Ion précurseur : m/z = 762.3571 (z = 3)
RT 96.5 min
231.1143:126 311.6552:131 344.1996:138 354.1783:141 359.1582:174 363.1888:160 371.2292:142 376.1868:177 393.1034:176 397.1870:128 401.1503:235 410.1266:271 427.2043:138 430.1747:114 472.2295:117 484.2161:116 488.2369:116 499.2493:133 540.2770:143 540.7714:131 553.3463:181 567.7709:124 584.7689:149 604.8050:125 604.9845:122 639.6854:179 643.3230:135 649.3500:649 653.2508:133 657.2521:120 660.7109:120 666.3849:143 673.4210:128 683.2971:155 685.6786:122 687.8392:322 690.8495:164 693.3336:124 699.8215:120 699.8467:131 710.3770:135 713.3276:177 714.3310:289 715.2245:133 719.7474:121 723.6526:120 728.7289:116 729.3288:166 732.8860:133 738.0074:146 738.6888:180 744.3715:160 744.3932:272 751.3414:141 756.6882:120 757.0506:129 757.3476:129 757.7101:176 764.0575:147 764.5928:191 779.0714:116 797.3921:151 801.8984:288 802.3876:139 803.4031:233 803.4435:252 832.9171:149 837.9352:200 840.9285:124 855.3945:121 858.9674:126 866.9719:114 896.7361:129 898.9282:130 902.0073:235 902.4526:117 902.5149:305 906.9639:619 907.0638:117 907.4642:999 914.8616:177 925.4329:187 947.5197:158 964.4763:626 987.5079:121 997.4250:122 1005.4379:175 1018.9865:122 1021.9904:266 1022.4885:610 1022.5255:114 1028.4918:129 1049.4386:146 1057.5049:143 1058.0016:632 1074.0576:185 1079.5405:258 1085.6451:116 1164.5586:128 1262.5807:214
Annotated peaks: y5 at 713.3276, y7 at 1005.4379, y10^2 at 687.8392, y11^2 at 744.3715, y12^2 at 801.8984, y14^2 at 906.9639, y15^2 at 964.4763, y16^2 at 1021.9904, y17^2 at 1057.5049, b7 at 683.2971, precursor-17^3 at 756.6882, y14^2 13C at 907.4642, y16^2 13C at 1022.4885
Ranked matches:
1. GNADDPIDLIQKYEEDFFR (prob. 90%)
PTMs: none; Mass error: -6.7 ppm; Share of listed intensity explained: 25%; Cleavages seen: 9 of 18; Measured neutral mass: 2284.049 Da; Order not shown by the fragments: G1-N2, P6-I7, I10-K12, Y13-E14, E15-R19

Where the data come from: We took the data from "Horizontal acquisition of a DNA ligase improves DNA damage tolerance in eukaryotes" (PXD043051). Source species: Adineta vaga. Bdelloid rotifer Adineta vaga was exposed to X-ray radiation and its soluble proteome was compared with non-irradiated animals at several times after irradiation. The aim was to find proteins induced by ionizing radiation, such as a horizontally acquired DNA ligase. Digestion: trypsin. Mass spectrometer: timsTOF Pro.